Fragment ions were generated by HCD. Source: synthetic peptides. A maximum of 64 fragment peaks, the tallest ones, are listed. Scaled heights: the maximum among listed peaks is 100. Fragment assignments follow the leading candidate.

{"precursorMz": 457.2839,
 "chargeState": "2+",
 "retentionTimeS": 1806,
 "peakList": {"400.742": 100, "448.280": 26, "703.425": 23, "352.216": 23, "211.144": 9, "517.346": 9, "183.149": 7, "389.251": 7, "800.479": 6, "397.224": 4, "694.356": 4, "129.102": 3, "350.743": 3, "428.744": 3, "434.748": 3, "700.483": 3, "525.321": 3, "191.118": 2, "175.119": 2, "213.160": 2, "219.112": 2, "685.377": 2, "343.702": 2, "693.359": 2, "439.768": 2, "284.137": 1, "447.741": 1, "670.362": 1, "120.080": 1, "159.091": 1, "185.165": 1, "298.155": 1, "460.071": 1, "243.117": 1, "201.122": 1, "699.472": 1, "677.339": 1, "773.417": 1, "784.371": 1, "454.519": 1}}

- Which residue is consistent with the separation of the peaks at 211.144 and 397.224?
  For a gap of 186.080, the match is tryptophan (W), with residue mass 186.079.

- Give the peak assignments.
  175.119,y1
389.251,y3
517.346,y4
703.425,y5
352.216,y5(2+)
800.479,y6
400.742,y6(2+)
211.144,b2
397.224,b3
525.321,b4
343.702,y5-NH3(2+)
183.149,a2
448.280,parent-H2O(2+)
284.137,internal PW
159.091,imm(W)

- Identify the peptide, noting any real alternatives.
  * LPWKTLR (prob. 98%)

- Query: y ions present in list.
  y1, y3, y4, y5 and y6.

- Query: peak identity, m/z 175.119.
  At m/z 175.119: y1, corresponding to the last residue (R), charge 1+.

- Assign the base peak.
  Identity of m/z 400.742: y6(2+) - the last 6 residues (PWKTLR), charge 2+.